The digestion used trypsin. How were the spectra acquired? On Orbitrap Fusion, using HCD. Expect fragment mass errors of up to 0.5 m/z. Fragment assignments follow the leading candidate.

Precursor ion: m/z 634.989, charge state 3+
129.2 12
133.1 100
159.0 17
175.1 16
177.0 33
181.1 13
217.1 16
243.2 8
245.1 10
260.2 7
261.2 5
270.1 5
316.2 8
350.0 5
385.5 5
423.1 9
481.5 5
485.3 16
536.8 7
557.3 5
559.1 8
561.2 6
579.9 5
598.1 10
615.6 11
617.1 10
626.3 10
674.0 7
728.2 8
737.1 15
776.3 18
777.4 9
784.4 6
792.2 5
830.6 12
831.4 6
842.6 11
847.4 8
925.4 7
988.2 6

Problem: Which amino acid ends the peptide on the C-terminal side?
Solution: Lysine [K].

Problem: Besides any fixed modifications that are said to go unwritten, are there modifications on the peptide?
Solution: None.

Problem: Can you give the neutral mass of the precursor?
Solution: Neutral mass: 1901.945 Da; formula: (m/z − 1.00728) × 3.

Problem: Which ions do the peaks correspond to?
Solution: 260.2 y2, 561.2 y4, 559.1 y9++, 737.1 y12++, 245.1 b2, 579.9 b9++, 129.2 y1-H2O, 243.2 y2-NH3, 217.1 a2, 615.6 b10++ or y10++, 159.0 imm(W)

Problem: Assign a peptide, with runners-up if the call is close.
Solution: DEWELLEDKALDWIK (confidence 99%)

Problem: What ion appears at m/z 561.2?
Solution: The identity of the m/z 561.2 peak is y4: the last 4 residues (DWIK), charge 1+.